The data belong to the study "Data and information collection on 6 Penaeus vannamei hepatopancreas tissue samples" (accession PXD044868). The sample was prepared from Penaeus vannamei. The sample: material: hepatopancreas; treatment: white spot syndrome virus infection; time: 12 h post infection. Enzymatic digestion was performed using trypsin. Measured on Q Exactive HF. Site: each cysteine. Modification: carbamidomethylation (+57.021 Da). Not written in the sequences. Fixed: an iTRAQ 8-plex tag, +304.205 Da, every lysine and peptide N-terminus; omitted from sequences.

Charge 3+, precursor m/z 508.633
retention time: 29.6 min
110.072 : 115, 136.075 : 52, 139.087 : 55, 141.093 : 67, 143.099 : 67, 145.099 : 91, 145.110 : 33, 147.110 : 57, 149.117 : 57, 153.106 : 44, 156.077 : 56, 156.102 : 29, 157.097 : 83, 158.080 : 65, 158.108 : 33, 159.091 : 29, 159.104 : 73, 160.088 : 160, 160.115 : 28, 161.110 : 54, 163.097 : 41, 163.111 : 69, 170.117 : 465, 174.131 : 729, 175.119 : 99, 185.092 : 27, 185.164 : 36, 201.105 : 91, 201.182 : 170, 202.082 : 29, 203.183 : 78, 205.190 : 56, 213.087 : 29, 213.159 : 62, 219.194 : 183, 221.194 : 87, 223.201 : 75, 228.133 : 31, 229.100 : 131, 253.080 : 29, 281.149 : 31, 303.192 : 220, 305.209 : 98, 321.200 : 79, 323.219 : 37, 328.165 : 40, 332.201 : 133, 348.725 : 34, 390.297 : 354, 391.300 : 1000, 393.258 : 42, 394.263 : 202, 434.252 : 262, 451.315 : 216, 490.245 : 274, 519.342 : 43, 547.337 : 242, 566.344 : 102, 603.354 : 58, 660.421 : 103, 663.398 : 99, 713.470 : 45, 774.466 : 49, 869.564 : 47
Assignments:
y1: 451.315
y2: 566.344
y3: 663.398
y3(2+): 332.201
b1: 434.252
b2: 547.337
b3: 660.421
b4: 774.466
a2: 519.342
whole tag: 305.209
Candidate: EILNSPDK
Probability: 0.99
Elemental formula: C53[13C]14H114N16[15N]2O21; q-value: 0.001; From protein: 14-3-3 protein zeta (C7M84_000361, A0A423TWV0); Location: 181-188; Organism: Penaeus vannamei; Order not fixed by the main ion series: none